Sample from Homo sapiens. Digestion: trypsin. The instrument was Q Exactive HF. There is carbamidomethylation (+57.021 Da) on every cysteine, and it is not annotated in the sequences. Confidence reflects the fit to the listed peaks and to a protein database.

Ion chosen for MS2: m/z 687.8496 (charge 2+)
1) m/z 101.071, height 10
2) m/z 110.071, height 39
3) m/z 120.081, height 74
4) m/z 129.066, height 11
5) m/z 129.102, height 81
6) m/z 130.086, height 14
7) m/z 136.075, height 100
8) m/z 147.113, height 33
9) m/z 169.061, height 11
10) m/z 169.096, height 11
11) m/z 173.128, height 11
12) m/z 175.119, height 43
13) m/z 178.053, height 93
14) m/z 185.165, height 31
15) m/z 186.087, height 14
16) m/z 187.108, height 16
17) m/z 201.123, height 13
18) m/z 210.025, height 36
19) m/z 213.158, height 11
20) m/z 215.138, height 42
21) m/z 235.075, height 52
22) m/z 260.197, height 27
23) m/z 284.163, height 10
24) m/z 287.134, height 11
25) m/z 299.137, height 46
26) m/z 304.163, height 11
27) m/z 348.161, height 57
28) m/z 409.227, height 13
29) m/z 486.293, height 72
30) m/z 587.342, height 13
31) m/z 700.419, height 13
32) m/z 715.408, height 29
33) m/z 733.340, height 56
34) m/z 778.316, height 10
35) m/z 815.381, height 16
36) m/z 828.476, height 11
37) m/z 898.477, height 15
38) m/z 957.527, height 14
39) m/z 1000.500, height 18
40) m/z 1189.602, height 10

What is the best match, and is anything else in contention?
GQTMEQLTPELK (confident, 99%)

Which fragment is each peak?
y1 at 147.113 | y2 at 260.197 | y4 at 486.293 | y5 at 587.342 | y6 at 700.419 | y7 at 828.476 | y8 at 957.527 | y10 at 1189.602 | b2 at 186.087 | b3 at 287.134 | y1-H2O at 129.102 | y1-NH3 at 130.086 | b2-NH3 at 169.061 | Q immonium at 101.071

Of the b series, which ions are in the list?
b2 and b3.

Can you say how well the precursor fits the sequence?
From the calculated m/z, 687.8503, an error of -1.0 ppm follows.